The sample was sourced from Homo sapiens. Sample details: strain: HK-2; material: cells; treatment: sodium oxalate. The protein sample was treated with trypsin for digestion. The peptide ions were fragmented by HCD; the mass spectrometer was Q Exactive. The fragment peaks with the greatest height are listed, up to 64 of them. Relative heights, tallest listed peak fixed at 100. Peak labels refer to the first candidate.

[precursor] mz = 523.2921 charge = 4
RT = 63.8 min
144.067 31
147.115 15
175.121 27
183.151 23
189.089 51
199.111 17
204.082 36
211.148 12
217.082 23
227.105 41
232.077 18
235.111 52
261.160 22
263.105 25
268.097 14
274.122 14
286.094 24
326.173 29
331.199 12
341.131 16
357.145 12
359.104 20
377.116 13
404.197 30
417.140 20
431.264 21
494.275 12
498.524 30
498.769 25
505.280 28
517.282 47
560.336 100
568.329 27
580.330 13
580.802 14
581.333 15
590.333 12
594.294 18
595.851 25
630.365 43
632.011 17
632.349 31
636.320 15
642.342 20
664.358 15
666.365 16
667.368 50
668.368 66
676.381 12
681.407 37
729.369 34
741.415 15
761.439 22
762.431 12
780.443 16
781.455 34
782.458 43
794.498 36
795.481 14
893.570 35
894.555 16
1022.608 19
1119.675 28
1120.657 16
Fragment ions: y1 +R (175.121), y4 +TQT (505.280), y5 +H (642.342), y6 +S (729.369), y10^2 (580.802), y16^3 (632.011), y17^3 +P (664.358), y17^4 (498.524), y11-17^2 (636.320), y16^3 M+1 (632.349)
Shortlist: {"VPLELHIQGFNISHTQTR": "85%"}
PTMs: none; Error: +15.5 ppm; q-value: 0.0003; Source protein: U5 small nuclear ribonucleoprotein 200 kDa helicase (SNRNP200, O75643); Position in protein: 1521-1538; Organism: Homo sapiens; Precursor neutral mass: 2089.139 Da; Specificity: one end was not made by the enzyme